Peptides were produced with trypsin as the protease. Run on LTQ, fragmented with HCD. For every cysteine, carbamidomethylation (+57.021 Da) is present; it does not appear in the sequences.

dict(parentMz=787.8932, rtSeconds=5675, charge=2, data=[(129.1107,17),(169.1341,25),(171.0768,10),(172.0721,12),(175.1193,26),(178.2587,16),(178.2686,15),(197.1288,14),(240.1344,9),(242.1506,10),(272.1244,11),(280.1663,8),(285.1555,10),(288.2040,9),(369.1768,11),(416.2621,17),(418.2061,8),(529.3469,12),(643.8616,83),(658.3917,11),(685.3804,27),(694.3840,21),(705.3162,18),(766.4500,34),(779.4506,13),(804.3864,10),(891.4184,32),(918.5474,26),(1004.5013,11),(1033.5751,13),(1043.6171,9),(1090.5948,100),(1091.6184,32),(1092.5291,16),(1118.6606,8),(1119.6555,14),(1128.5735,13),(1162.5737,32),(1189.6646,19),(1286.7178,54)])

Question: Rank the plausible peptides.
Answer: GNLQASLSVTADENR (prob. 99%)

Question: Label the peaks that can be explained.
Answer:
y11 1162.5737
y8 891.4184
y1 175.1193
y6 705.3162
b2 172.0721
y9 1004.5013
b3 285.1555
y7 804.3864
y3 418.2061

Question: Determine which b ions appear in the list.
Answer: b2 and b3.

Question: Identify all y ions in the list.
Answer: y1, y3, y6, y7, y8, y9 and y11.

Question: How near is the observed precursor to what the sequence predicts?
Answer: Computed m/z 787.8921, giving +1.4 ppm error.